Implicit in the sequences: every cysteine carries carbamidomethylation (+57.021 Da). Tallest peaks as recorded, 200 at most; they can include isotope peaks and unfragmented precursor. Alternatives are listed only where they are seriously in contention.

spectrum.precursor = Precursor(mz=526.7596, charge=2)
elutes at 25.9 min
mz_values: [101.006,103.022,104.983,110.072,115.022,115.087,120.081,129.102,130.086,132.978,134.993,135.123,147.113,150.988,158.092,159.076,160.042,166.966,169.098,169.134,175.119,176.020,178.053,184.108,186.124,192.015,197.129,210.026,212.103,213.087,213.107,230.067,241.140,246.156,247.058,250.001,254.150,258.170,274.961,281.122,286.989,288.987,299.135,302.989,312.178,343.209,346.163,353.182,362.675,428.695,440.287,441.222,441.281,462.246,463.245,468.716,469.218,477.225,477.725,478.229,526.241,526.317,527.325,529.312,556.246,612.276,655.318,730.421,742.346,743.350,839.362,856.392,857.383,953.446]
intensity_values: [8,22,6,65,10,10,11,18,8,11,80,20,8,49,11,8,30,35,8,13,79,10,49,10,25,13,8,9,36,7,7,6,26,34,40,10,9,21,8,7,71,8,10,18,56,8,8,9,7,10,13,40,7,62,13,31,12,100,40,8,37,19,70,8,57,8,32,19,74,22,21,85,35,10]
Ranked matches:
  VPNSVDEHR (secure)
Mass error: -0.0 ppm; Matched intensity: 45%; Bonds covered: 8 of 8; From protein: LINE-1 type transposase domain-containing protein 1 (L1td1, Q587J6); Taxon: Mus musculus; Measured neutral mass: 1051.505 Da
Peaks accounted for: 110.072: immonium H | 158.092: y1-NH3 | 169.134: a2 | 175.119: y1 | 184.108: internal PN-CO | 197.129: b2 | 212.103: internal PN | 213.107: internal PN+i | 281.122: internal PNS-H2O | 299.135: internal PNS | 312.178: y2 | 362.675: y6-H2O^2 | 428.695: y7^2 | 441.222: y3 | 468.716: y8-NH3^2 | 469.218: y8-NH3^2+i | 477.225: y8^2 | 477.725: y8^2+i | 478.229: y8^2+2i | 556.246: y4 | 655.318: y5 | 742.346: y6 | 743.350: y6+i | 839.362: y7-NH3 | 856.392: y7 | 953.446: y8

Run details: Sampled organism(s): Mus musculus. Cleaved with trypsin. Data were collected with HCD fragmentation on LTQ Orbitrap Velos.